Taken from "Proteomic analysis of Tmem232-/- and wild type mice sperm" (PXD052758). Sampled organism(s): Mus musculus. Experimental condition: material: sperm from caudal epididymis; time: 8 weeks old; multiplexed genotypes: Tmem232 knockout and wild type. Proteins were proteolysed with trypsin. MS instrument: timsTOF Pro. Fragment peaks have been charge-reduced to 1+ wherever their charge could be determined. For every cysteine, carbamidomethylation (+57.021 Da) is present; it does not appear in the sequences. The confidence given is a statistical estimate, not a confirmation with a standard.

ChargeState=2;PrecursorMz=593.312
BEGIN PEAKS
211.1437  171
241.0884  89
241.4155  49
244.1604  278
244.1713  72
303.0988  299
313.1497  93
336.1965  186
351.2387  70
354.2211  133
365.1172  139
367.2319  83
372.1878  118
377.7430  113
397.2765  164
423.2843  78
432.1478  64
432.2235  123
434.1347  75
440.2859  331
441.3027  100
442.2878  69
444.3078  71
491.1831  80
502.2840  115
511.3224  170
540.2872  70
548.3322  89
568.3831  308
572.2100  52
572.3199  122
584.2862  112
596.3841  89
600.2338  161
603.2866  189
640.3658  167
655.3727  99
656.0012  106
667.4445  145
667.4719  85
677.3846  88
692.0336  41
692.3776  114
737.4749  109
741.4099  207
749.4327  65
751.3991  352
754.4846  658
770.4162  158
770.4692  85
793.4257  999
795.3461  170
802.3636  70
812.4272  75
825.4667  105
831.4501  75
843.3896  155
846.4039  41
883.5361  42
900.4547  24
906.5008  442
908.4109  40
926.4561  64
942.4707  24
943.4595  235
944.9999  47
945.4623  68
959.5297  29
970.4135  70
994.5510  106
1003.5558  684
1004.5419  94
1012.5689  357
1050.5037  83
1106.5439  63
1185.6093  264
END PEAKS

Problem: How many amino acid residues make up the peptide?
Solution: 10 residues in total.

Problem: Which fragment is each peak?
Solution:
303.10: b_2
377.74: y_7(2+)
432.15: b_3
440.29: y_4
568.38: y_5
600.23: b_5-18
667.44: y_6
754.48: y_7
843.39: b_7
883.54: y_8
942.47: b_8
994.55: y_9-18
1012.57: y_9

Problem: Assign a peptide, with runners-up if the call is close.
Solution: (+42.01)-MEESVKPVPK (99%)

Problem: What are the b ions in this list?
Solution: b2, b3, b7 and b8.

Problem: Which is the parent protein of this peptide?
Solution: Cation channel sperm-associated auxiliary subunit zeta (Catsperz, Q9CQP8), residues 1 to 10.

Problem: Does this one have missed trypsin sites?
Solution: No missed cleavages.

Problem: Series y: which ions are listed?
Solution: y4, y5, y6, y7, y8 and y9.